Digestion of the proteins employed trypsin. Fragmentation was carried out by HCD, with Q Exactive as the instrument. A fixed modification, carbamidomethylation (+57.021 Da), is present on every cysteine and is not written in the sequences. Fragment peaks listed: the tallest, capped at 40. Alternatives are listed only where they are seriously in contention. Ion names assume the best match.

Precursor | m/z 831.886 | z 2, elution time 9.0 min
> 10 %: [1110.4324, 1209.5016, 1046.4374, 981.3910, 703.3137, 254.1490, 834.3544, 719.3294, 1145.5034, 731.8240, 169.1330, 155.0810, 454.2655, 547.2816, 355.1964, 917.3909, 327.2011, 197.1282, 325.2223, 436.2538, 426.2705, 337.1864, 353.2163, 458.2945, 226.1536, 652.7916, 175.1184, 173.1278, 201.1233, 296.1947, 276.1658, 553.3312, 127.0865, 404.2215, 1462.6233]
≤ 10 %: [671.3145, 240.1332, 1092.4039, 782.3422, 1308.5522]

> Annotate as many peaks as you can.
- y9, 1110.4324
- y10, 1209.5016
- y9-CH4SO, 1046.4374
- y8, 981.3910
- y12++, 703.3137
- int(GPV), 254.1490
- y7, 834.3544
- y6, 719.3294
- y10-CH4SO, 1145.5034
- y13++, 731.8240
- int(PV-CO), 169.1330
- int(GP), 155.0810
- b5, 454.2655
- y4, 547.2816
- b4, 355.1964
- y8-CH4SO, 917.3909
- a4, 327.2011
- int(PV), 197.1282
- b5-H2O, 436.2538
- a5, 426.2705
- b4-H2O, 337.1864
- int(GPVV), 353.2163
- y1, 175.1184
- a2, 173.1278
- b2, 201.1233
- int(PVV), 296.1947
- y2, 276.1658
- b6, 553.3312
- int(GP-CO), 127.0865
- y3, 404.2215
- y12-CH4SO++, 671.3145
- b3-H2O, 240.1332
- y14++, 782.3422

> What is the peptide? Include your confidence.
VTGPVVEM[+15.9949]DGDE[+14.0157]QTR
Reliability: 90%

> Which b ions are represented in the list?
b2, b4, b5 and b6.

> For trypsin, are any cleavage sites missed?
Zero missed sites.